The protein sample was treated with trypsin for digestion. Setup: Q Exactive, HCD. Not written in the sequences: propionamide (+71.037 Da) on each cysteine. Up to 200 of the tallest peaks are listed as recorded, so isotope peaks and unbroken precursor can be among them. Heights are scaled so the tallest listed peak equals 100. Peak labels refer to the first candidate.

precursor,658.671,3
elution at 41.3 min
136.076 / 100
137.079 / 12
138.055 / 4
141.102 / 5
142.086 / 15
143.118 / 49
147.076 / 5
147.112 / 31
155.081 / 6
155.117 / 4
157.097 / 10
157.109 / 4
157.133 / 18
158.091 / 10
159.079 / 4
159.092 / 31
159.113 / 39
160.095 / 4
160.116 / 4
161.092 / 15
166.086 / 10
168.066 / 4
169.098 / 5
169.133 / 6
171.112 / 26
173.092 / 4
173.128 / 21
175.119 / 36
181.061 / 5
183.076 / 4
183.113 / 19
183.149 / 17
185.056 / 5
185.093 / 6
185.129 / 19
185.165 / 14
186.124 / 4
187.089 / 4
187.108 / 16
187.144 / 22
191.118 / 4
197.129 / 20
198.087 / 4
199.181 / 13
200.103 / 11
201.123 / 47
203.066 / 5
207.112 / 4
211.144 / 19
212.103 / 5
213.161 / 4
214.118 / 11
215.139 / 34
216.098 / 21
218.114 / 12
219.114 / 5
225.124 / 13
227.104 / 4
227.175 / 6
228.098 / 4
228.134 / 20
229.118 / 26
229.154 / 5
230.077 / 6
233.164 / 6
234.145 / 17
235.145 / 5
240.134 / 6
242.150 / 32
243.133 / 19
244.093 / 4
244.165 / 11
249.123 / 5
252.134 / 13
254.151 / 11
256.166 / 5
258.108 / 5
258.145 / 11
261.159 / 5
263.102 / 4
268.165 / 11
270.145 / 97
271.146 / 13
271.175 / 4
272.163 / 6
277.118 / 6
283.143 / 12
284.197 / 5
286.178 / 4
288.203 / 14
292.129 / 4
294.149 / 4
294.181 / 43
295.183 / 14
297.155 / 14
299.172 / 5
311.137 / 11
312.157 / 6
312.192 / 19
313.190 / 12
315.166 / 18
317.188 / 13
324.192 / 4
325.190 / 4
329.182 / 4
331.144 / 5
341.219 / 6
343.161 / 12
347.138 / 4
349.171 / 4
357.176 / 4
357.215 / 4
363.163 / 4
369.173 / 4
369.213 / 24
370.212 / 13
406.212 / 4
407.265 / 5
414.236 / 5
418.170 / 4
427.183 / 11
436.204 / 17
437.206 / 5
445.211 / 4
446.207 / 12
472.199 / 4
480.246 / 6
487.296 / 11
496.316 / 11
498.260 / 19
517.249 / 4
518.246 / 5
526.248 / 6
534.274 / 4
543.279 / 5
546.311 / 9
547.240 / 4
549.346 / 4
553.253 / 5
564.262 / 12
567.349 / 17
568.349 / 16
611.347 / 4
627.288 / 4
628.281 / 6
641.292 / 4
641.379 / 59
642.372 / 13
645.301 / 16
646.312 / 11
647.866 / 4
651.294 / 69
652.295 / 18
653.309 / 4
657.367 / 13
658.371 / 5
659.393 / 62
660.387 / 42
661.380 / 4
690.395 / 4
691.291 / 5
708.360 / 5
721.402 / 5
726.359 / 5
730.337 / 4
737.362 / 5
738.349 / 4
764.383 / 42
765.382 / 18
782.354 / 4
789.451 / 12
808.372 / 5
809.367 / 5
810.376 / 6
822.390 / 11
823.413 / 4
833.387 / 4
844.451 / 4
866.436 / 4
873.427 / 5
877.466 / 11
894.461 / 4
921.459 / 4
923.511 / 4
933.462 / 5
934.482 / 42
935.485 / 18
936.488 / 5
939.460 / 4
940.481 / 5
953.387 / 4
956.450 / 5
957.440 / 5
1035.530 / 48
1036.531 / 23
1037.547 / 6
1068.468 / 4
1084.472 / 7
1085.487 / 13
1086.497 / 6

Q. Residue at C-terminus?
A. K, lysine.

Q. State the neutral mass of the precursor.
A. Take the m/z, subtract 1.00728, multiply what remains by 3, and you get 1972.991 Da.

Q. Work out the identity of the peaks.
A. y1 = 147.112, y2 = 234.145, y3 = 349.171, y4 = 436.204, y5 = 564.262, y6 = 651.294, y7 = 764.383, y8 = 877.466, y9 = 934.482, y10 = 1035.530, b1 = 142.086, b2 = 270.145, b3 = 369.213, b4 = 498.260, y3-H2O++ = 166.086, y5-NH3 = 547.240, b2-H2O = 252.134, b4-H2O = 480.246, b6-H2O = 708.360, b8-H2O = 921.459, a2 = 242.150, a3 = 341.219, int. VTG-H2O = 240.134, int. VTG = 258.145, int. GLL = 284.197, int. NVT-H2O = 297.155, int. NVT = 315.166, int. LSQ = 329.182, int. LDN = 343.161, int. QVE = 357.176, y2 M+1 = 235.145, b2 M+1 = 271.146, y4 M+1 = 437.206, y6 M+1 = 652.295, y7 M+1 = 765.382, y9 M+1 = 935.485, y9 M+2 = 936.488, y10 M+1 = 1036.531

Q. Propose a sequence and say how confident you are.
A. [+27.9949]-LQVELDNVTGLLSQSDSK [high, 85%]; or other [very low, 15%]